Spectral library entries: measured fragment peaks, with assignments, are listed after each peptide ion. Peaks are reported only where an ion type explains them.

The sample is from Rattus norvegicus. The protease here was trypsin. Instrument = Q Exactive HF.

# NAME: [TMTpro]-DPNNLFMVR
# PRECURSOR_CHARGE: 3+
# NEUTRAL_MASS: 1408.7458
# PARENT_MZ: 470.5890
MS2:
120.0808/100% <imm(F)>
158.0925/3% <y(1)-17>
175.1190/19% <y(1)>
212.1030/5% <internal PN>
251.1214/5% <internal FM-28>
257.1598/9% <y(2)-17>
274.1875/7% <y(2)>
279.1170/5% <internal FM>
305.2146/14% <tag ion>
388.2015/4% <y(3)-17>
405.2279/28% <y(3)>
420.2415/69% <b(1)>
517.2942/9% <b(2)>
535.2699/3% <y(4)-17>
552.2966/53% <y(4)>
603.3428/3% <a(3)>
631.3376/22% <b(3)>
665.3806/11% <y(5)>
717.3854/4% <a(4)>
728.3538/10% <b(4)-17>
745.3800/17% <b(4)>
762.3953/4% <y(6)-17>
779.4232/9% <y(6)>
Assignment confidence: confident

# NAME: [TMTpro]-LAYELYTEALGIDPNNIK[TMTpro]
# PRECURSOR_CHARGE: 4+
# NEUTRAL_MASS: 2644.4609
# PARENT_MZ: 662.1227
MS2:
136.0757/100% <imm(Y)>
242.1499/6% <internal ALG>
302.1348/6% <internal TEA>
305.2146/20% <tag ion>
326.1460/9% <internal PNN>
390.3036/6% <a(1)>
418.2986/24% <b(1)>
451.3200/77% <y(1)>
489.3357/24% <b(2)>
564.4042/17% <y(2)>
652.3992/27% <b(3)>
678.4479/10% <y(3)>
753.4464/8% <a(4)>
781.4417/99% <b(4)>
792.4905/5% <y(4)>
872.5229/17% <y(5)-17>
889.5423/10% <y(5)>
894.5259/51% <b(5)>
1057.5892/8% <b(6)>
Assignment confidence: confident